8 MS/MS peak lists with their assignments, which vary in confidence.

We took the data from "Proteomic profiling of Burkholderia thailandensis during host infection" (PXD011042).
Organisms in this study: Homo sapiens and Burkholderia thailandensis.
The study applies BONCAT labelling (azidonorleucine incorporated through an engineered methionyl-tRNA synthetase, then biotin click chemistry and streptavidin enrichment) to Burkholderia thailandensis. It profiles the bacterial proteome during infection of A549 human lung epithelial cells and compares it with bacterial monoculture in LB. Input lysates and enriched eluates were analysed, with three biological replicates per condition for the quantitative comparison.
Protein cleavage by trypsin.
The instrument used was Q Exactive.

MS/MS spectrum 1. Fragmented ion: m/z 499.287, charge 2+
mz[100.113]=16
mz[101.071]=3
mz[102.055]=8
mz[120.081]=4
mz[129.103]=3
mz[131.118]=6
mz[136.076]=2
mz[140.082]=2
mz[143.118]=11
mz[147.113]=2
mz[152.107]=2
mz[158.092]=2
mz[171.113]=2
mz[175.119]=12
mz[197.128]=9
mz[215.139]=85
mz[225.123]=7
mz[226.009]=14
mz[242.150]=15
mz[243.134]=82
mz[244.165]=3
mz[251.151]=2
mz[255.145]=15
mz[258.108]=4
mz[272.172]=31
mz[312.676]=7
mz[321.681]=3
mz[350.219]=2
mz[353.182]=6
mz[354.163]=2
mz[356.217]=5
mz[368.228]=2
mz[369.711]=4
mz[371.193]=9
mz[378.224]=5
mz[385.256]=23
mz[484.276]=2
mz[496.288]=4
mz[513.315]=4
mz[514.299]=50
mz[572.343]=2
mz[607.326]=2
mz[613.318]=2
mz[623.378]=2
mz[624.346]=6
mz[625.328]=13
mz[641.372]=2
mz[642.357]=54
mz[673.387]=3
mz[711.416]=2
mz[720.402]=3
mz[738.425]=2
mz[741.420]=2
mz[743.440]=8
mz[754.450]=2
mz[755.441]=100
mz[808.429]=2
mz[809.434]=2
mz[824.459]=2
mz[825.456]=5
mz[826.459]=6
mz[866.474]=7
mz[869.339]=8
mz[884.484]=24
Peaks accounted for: y6 (755.441), a2 (215.139), b2 (243.134), y5 (642.357), y4 (514.299), y2 (272.172), y7 (884.484), y3 (385.256), int LQ (242.150), y2-NH3 (255.145), y5-NH3 (625.328), y1 (175.119), int ELQ (371.193), imm(E) (102.055), y7-H2O (866.474), b2-H2O (225.123), int ELQ-H2O (353.182), y6^2+ (378.224), b3 (356.217), y4-H2O (496.288), y6-NH3^2+ (369.711), int QQ[+0.9840] (258.108), y5^2+ (321.681), imm(Q) (101.071), y3-NH3 (368.228), y1-NH3 (158.092), b5 (613.318), b4 (484.276)
Possible sequences: {"LELQQ[+0.9840]LPR": 0.98}
Explained intensity: 79%
Protein match: Small ribosomal subunit protein uS14 (rpsN, Q2SU40)
Organism: Burkholderia thailandensis
Residues the ladder does not order: none

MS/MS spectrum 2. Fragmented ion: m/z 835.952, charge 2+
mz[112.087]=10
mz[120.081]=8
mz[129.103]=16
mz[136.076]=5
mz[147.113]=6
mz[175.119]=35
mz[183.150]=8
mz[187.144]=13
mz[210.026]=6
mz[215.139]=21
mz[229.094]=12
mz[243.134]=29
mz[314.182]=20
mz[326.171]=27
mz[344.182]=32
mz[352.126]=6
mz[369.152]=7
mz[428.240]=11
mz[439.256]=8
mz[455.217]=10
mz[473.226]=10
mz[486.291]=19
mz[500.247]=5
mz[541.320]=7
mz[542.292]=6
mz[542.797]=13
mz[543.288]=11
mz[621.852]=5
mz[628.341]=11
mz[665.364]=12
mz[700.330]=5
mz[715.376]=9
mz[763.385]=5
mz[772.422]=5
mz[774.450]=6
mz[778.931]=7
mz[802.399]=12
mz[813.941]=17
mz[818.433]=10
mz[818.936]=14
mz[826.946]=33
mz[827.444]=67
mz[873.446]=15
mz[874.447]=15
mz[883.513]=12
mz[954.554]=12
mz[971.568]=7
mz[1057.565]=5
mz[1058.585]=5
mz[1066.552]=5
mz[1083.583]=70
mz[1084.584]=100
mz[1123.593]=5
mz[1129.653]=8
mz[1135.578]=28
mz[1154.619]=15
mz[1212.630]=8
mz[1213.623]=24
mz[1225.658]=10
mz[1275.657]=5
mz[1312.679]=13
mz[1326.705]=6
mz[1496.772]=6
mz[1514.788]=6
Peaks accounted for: y11 M+1 (1084.584), y11 (1083.583), y1 (175.119), b3 (344.182), b2 (243.134), b3-H2O (326.171), y12 M+1 (1213.623), a2 (215.139), y3-NH3 (314.182), y9 M+1 (874.447), y9 (873.446), y11^2+ M+1 (542.797), y8 (802.399), y6 (628.341), int ETIE (473.226), imm(R-NH3) (112.087), y7 (715.376), y12 (1212.630), b4-H2O (439.256), y11^2+ (542.292), y11-NH3 (1066.552)
Possible sequences: {"IETIEPIASSPEAGVR picked at isotope +2": 0.90, "GGGGLSAAEATQLINRR": 0.05}
More than one peptide fits the precursor and some of the fragments.
Explained intensity: 50%
Protein match: Riboflavin synthase (ribE, A0AAW9D351)
Organism: Burkholderia thailandensis
Residues the ladder does not order: I1-E2, P6-I7, P11-V15

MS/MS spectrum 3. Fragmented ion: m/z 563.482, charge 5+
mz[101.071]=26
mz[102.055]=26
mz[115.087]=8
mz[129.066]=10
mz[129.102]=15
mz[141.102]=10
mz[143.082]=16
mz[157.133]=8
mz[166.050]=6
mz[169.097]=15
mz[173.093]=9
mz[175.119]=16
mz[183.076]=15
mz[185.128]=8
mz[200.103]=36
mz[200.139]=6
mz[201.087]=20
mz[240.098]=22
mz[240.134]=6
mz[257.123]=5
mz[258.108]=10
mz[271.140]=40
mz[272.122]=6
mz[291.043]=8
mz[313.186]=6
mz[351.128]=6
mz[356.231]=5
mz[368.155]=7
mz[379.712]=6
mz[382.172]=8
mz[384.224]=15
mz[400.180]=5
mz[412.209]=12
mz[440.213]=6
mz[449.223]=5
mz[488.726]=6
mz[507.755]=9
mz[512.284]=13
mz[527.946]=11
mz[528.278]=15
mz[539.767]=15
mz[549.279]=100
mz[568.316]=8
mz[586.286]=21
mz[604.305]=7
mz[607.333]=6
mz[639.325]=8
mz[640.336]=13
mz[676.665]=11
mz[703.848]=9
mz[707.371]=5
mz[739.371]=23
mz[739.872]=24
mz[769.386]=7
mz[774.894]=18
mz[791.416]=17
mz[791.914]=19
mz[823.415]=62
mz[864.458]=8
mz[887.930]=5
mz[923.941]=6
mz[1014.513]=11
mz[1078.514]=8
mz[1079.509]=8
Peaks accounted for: y14^3+ (549.279), y14^2+ (823.415), b3 (271.140), b2 (200.103), imm(Q) (101.071), imm(E) (102.055), y12^2+ M+1 (739.872), y12^2+ (739.371), int AE (201.087), y14-CH4SO^2+ M+1 (791.914), y13^2+ (774.894), y14-CH4SO^2+ (791.416), int AA (143.082), y1 (175.119), int PA (169.097), b4 (384.224), y8^2+ (539.767), b2-NH3 (183.076), b5 (512.284), b6 (640.336), int QQ[+0.9840] (258.108), int PA-CO (141.102), y11^2+ (703.848), int AE-CO (173.093), int AA-CO (115.087), int AL (185.128), y8 M+1 (1079.509), y10^2+ (639.325), y8 (1078.514), int AL-CO (157.133), b7 (769.386), int AAE (272.122), int AK (200.139), int PAAEA (440.213), y10-CH4SO^2+ (607.333), int QAL (313.186), int PAA (240.134), y15^2+ (887.930), y12-CH4SO^2+ (707.371), a4 (356.231), int Q[+0.9840]QAA (400.180), int QQ (257.123)
Possible sequences: {"AQALQQQ[+0.9840]QAAEPAAEAKPM[+15.9949]HEQHKR": 0.55, "AQALQQQQ[+0.9840]AAEPAAEAKPM[+15.9949]HEQHKR": 0.15, "AQALQQ[+0.9840]QQAAEPAAEAKPM[+15.9949]HEQHKR": 0.15}
Protein match: Uncharacterized protein (C7S16_0406, A0AAW9CYI0)
Organism: Burkholderia thailandensis

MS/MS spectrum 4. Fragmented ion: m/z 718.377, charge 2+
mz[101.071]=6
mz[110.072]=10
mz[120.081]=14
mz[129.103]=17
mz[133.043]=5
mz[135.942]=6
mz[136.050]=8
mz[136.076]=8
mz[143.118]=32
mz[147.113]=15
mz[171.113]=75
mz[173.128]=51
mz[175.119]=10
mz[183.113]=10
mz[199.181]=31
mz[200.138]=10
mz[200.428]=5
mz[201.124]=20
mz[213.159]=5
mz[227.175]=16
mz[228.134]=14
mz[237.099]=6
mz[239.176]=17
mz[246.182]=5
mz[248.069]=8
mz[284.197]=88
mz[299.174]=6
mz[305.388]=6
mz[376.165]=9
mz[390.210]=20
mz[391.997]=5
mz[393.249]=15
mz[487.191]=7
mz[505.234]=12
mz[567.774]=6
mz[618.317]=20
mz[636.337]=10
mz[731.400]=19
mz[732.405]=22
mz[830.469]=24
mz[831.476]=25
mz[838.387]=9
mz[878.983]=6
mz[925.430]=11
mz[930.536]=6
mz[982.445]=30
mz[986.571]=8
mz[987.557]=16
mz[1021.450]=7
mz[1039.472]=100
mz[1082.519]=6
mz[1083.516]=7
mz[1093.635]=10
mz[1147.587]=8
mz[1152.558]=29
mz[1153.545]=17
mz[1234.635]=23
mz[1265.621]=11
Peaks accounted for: y10 (1039.472), b3 (284.197), b2 (171.113), a2 (143.118), int LL-CO (199.181), y9 (982.445), y11 (1152.558), y5-H2O (618.317), y1-H2O (129.103), int LL (227.175), y1 (147.113), y3 (393.249), int LGG (228.134), imm(F) (120.081), y8 (925.430), y12 (1265.621), y5 (636.337), y7 (838.387), y10-H2O (1021.450), y11-H2O^2+ (567.774), y2 (246.182), int VL (213.159)
Possible sequences: {"AVLLGGSSDNEFVK": 0.99}
Explained intensity: 56%
Protein match: Alkyl hydroperoxide reductase C (BTH_I2092, Q2SWT3)
Organism: Burkholderia thailandensis
Residues the ladder does not order: A1-V2, S8-D9, N10-E11

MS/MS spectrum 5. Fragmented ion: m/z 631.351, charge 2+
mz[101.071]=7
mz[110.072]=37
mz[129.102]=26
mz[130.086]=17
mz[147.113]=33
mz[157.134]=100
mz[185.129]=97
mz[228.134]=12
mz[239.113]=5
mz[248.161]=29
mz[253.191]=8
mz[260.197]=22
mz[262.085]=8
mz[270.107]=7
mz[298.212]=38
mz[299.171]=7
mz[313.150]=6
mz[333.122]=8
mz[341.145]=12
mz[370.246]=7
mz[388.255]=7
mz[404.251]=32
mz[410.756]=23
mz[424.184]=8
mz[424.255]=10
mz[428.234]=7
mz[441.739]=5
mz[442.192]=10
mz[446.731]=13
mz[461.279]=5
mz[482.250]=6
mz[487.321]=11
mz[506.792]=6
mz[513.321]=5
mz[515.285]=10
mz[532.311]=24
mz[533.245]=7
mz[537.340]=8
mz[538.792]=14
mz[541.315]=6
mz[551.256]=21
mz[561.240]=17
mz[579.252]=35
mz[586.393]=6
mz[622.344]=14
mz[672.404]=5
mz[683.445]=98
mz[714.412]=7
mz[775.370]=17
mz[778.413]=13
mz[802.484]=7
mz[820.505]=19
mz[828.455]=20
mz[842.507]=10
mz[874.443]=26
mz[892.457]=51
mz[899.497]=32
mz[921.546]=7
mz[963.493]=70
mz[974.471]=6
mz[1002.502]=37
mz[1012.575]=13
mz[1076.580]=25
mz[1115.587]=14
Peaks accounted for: a2 (157.134), b2 (185.129), y9 (963.493), y8 (892.457), b3 (298.212), y1 (147.113), y9-CH4SO (899.497), y4 (404.251), y2 (248.161), y8-H2O (874.443), y1-H2O (129.102), y10 (1076.580), y5 (532.311), y8-CH4SO (828.455), y1-NH3 (130.086), y10^2+ (538.792), parent-NH3^2+ (622.344), y7 (778.413), y8^2+ (446.731), y10-CH4SO (1012.575), int VQ (228.134), y5-NH3 (515.285), int NM[+15.9949] (262.085), int ANM[+15.9949] (333.122), y7-CH4SO (714.412), imm(Q) (101.071), int IAN (299.171), y10-CH4SO^2+ (506.792), y9^2+ (482.250)
Possible sequences: {"AIIANM[+15.9949]VQGVTK picked at isotope +1": 0.90}
Explained intensity: 60%
Protein match: Large ribosomal subunit protein uL6 (rplF, Q2SU42)
Organism: Burkholderia thailandensis
Residues the ladder does not order: A1-I2, M6-V7, G9-V10

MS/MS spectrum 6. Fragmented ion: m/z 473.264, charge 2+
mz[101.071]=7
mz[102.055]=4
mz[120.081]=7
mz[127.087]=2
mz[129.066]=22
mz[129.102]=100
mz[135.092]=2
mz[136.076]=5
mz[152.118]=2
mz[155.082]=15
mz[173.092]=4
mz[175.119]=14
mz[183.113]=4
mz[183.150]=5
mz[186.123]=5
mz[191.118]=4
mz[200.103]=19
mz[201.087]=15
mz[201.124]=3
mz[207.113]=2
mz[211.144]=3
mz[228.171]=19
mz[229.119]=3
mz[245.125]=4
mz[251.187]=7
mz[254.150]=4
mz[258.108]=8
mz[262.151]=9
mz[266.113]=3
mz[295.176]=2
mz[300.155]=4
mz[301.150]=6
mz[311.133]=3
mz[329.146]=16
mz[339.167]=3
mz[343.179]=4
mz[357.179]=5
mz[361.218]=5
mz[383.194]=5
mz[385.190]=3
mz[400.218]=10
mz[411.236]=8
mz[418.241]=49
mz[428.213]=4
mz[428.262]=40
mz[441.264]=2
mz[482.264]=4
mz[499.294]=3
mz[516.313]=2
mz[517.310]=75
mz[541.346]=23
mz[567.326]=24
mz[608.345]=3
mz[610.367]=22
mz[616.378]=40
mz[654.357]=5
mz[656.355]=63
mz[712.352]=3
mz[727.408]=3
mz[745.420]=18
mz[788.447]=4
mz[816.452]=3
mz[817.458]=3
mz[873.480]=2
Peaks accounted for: y5 (517.310), y4 (418.241), y6 (616.378), b2 (129.066), b3 (200.103), y7 (745.420), b4 (329.146), y1 (175.119), y8-NH3^2+ (400.218), y2 (262.151), int GAE (258.108), a2 (101.071), a4 (301.150), y3 (361.218), int GAEV (357.179), int AEV (300.155), y2-NH3 (245.125), imm(E) (102.055), b5 (428.213), y7-H2O (727.408), y8 M+1 (817.458), b4-H2O (311.133), y8 (816.452), y5-H2O (499.294), y9 (873.480)
Possible sequences: {"AGAEVVGVSR picked at isotope +1": 0.99}
Explained intensity: 44%
Protein match: thioredoxin-dependent peroxiredoxin (C7S16_0974, A0AAW9D3H2)
Organism: Burkholderia thailandensis
Residues the ladder does not order: none

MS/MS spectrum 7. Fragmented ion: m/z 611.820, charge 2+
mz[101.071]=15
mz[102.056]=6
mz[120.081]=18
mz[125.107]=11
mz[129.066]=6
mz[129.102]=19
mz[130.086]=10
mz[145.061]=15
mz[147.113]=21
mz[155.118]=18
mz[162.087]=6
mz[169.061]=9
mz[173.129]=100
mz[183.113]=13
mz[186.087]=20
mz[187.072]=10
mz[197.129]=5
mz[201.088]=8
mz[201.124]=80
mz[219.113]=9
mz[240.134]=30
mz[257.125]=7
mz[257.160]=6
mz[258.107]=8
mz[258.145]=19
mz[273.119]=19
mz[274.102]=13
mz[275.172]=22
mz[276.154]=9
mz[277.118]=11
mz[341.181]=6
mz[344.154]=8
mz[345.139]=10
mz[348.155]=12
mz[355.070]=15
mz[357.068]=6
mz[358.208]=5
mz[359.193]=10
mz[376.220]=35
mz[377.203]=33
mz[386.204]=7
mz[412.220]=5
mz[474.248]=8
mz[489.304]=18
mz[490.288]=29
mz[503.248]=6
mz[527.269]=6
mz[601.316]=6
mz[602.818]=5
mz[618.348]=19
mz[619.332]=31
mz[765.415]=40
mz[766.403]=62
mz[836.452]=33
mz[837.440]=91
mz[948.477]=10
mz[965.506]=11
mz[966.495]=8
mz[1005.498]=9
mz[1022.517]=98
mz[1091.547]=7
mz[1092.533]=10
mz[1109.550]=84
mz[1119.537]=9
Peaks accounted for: a2 (173.129), y9 (1022.517), y7 (837.440), y10 (1109.550), b2 (201.124), y6 (766.403), y3 (377.203), y5 (619.332), b3-H2O (240.134), y4 (490.288), y1 (147.113), int GQ (186.087), b3 (258.145), int SGQ (273.119), y1-H2O (129.102), imm(F) (120.081), int SG (145.061), imm(Q) (101.071), b2-H2O (183.113), int AFE (348.155), int FE (277.118), y8-NH3 (948.477), y10-NH3 (1092.533), y3-H2O (359.193), y1-NH3 (130.086), y2 (276.154), int AF (219.113), y9-NH3 (1005.498), y8-H2O^2+ (474.248), y10-H2O (1091.547), int GQA (257.125), b4 (386.204), y5-H2O (601.316), imm(E) (102.056), y9-NH3^2+ (503.248), a4 (358.208), parent-H2O^2+ (602.818)
Possible sequences: {"LSGQAFEITQ[+0.9840]K": 0.40, "LSGQ[+0.9840]AFEITQK": 0.20}
Localization is not certain.

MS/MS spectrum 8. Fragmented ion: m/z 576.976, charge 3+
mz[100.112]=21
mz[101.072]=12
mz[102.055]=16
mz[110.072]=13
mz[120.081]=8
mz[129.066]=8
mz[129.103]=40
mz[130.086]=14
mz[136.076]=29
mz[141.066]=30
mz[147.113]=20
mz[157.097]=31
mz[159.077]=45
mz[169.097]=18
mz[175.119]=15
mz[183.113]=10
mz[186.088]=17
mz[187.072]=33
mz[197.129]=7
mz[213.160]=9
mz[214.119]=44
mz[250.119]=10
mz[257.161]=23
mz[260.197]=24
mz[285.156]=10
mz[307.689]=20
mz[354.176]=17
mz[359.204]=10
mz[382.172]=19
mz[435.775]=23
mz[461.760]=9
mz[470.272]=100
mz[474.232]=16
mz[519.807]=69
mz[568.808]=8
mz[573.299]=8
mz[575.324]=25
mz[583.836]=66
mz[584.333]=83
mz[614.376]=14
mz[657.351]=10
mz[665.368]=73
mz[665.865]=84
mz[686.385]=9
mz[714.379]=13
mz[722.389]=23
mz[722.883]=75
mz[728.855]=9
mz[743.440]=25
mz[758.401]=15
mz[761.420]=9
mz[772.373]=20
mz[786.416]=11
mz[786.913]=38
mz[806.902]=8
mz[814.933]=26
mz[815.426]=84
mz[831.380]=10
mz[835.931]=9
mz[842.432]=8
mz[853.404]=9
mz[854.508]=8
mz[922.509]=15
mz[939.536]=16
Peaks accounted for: y8^2+ (470.272), y11^2+ M+1 (665.865), y15^2+ (815.426), y10^2+ M+1 (584.333), y12^2+ (722.883), y11^2+ (665.368), y9^2+ (519.807), y10^2+ (583.836), int AN[+0.9840]-CO (159.077), b3 (214.119), a2 (129.103), y14^2+ (786.913), int AN[+0.9840] (187.072), b2 (157.097), imm(Y) (136.076), y10-NH3^2+ (575.324), a4 (257.161), y5^2+ (307.689), b5-H2O (382.172), int GGA (186.088), imm(E) (102.055), y8 (939.536), y1 (175.119), y8-NH3 (922.509), y13^2+ (758.401), y5 (614.376), imm(Q) (101.072), b4 (285.156), y3 (359.204), y8-NH3^2+ (461.760), y15-NH3^2+ (806.902), int GA (129.066), int VP (197.129)
Possible sequences: {"VGGAN[+0.9840]YQVPVEVRPSR": 0.65, "VGGANYQ[+0.9840]VPVEVRPSR": 0.35}
Localization is not certain.
Protein match: Small ribosomal subunit protein uS7 (rpsG, Q2SU23)
Organism: Burkholderia thailandensis